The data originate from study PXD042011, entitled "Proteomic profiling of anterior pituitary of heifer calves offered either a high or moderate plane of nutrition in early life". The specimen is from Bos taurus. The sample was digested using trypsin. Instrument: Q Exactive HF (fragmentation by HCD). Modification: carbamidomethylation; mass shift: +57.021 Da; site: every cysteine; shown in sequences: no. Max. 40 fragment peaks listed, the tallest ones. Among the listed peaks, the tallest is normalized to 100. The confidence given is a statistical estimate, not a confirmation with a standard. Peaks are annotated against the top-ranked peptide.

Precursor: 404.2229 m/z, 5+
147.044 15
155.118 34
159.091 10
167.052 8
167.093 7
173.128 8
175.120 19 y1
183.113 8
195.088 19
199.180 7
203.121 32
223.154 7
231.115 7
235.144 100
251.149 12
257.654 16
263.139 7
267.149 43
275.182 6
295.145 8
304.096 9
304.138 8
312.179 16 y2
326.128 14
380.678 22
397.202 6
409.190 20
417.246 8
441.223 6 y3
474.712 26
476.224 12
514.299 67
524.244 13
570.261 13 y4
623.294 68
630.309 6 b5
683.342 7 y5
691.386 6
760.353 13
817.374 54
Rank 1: RTKDELEVIHLIEEHR
Match confidence: fairly confident
Alternative assignments: none
Modifications: none | Monoisotopic mass: 2016.0752 Da | Mass error: +1.4 ppm | Backbone bonds with an ion: 6 of 15 | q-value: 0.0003 | Organism: Bos taurus | Neutral mass: 2016.078 Da